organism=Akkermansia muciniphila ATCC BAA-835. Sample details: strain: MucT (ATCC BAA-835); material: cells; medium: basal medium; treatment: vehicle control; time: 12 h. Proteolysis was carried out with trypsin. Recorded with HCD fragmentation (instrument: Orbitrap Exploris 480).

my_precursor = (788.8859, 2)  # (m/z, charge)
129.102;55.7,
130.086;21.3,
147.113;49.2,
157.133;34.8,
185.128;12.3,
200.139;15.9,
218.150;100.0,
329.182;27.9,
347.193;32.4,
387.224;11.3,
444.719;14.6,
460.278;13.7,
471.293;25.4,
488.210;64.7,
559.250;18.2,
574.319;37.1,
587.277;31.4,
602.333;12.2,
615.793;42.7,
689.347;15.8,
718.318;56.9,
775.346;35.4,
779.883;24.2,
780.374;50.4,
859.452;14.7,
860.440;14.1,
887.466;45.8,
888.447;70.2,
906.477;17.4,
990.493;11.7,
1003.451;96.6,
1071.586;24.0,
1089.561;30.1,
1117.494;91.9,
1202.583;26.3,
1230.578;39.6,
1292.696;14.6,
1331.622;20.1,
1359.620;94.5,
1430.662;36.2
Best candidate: RDTDVMGLDNLEAK
Reliability: very strong
Mods: none | Monoisotopic mass: 1575.7563 Da | Error: +0.6 ppm | Share of listed intensity explained: 81% | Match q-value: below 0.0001 | From protein: Bifunctional purine biosynthesis protein PurH (purH, B2URE6) | Organism: Akkermansia muciniphila | Observed mass: 1575.757 Da | Stretches of unproven order: R1-D4
Peaks accounted for: 129.102 [y1-H2O+] | 130.086 [y1-NH3+] | 147.113 [y1+] | 200.139 [y2-H2O+] | 218.150 [y2+] | 329.182 [y3-H2O+] | 347.193 [y3+] | 444.719 [b8++] | 460.278 [y4+] | 488.210 [b4+] | 559.250 [b10++] | 574.319 [y5+] | 587.277 [b5+] | 615.793 [b11++] | 689.347 [y6+] | 718.318 [b6+] | 775.346 [b7+] | 779.883 [p-H2O++] | 780.374 [p-NH3++] | 859.452 [y8+] | 990.493 [y9+] | 1003.451 [b9+] | 1089.561 [y10+] | 1117.494 [b10+] | 1202.583 [a11+] | 1230.578 [b11+] | 1331.622 [a12+] | 1359.620 [b12+] | 1430.662 [b13+]